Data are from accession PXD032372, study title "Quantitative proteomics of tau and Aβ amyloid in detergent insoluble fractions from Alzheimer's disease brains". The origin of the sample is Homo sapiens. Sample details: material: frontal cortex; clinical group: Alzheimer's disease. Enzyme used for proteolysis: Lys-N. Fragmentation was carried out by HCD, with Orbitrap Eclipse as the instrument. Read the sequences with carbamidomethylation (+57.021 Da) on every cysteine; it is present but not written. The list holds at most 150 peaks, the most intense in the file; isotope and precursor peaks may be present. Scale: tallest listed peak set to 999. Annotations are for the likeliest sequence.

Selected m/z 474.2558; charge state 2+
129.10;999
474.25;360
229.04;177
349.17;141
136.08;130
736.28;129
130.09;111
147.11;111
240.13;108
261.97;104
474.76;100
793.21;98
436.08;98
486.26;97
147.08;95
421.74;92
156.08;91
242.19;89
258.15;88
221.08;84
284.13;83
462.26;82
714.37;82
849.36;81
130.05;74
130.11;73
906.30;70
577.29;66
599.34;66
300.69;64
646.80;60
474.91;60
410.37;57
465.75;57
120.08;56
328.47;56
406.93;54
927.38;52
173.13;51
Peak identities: 221.08 [y2], 240.13 [b2-18], 258.15 [b2], 349.17 [y3], 421.74 [b7^2], 462.26 [y4], 465.75 [parent-17^2], 474.25 [parent^2], 474.76 [parent^2 13C], 486.26 [b4], 577.29 [y5], 599.34 [b5]
Peptide candidates:
* KELDIKDS: almost certain, 99%
Modified residues: none
Elemental formula: C40H70N10O16
Theoretical neutral mass: 946.4971 Da
Mass error: -0.1 ppm
Precursor neutral mass: 946.497 Da